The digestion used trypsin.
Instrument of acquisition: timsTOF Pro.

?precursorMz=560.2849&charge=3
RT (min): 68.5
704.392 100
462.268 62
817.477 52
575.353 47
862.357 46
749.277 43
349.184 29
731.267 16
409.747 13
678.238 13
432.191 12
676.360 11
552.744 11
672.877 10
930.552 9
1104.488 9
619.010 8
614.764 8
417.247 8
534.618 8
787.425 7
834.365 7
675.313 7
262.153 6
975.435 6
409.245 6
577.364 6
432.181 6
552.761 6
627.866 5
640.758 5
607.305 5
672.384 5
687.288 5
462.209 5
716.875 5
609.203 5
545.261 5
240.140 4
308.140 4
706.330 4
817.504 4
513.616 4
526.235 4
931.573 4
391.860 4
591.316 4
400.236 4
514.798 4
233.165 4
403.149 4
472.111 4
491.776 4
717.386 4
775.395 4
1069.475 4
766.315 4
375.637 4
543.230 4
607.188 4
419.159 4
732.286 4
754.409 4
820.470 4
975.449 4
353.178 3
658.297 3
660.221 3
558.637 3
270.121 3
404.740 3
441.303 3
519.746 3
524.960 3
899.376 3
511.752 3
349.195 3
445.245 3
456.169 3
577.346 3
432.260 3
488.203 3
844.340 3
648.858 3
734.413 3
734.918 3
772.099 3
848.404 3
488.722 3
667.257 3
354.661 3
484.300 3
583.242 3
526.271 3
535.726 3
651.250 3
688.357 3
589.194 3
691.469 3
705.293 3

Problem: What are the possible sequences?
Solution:
  GM[Oxidation]GTDEAAIIEILSSR (99%)

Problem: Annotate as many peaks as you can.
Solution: 262.153 [y(2)], 349.184 [y(3)], 400.236 [y(7)-18^2], 403.149 [int(GTDE)], 409.245 [y(7)^2], 445.245 [y(4)-17], 462.268 [y(4)], 575.353 [y(5)], 589.194 [b(6)-18], 660.221 [b(7)-18], 678.238 [b(7)], 704.392 [y(6)], 731.267 [b(8)-18], 749.277 [b(8)], 817.477 [y(7)], 834.365 [a(9)], 844.340 [b(9)-18], 862.357 [b(9)], 930.552 [y(8)], 975.449 [b(10)], 1104.488 [b(11)]

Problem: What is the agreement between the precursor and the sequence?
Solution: The mass error is +5.1 ppm, as the calculated m/z is 560.2821.

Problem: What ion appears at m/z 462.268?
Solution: The peak at m/z 462.268 comes from y(4), that is, the last 4 residues (LSSR), charge 1+.